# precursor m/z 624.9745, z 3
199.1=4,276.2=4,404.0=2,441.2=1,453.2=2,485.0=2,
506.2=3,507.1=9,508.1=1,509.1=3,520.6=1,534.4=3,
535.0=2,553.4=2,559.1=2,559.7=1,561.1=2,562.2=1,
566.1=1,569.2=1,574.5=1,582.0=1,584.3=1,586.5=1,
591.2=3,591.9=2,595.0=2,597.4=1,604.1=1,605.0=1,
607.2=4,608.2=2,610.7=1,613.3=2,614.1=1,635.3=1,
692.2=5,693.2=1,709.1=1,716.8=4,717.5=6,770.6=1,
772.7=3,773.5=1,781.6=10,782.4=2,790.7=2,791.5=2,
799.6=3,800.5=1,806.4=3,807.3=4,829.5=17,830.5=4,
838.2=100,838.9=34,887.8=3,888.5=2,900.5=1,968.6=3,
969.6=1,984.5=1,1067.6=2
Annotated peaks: 199.1 is b2+ | 276.2 is y2+ | 506.2 is y4+ | 534.4 is b9++ | 692.2 is y6+ | 693.2 is y6+ 13C | 716.8 is y12++ | 781.6 is y13++ | 799.6 is b14++ | 806.4 is y7+ | 838.2 is y14++ | 968.6 is b8+ | 969.6 is b8+ 13C
Assignment: VVLEYHLNVNGEDDTR (prob. 99%)
Theoretical neutral mass: 1871.9014 Da
Measured neutral mass: 1871.902 Da

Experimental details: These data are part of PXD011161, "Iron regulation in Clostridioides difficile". Species of origin: Clostridioides difficile 050-P50-2011. Cells lysed by sonication in urea/thiourea/CHAPS buffer, acetone precipitation, SDS-PAGE with lanes cut into 10 slices, in-gel trypsin digestion; nanoLC (self-packed C18, 80 min acetic acid/acetonitrile gradient) on an Orbitrap Elite. Recorded for this sample: material: cells (cytoplasmic proteome); genotype: wild type; treatment: high iron; dose: 15 µM iron; time: exponential growth phase; medium: Clostridium difficile minimal medium (CDMM). Protease for the digest: trypsin. Mass spectrometer LTQ Orbitrap Elite, fragmentation CID. Fragment tolerance: 0.5 m/z.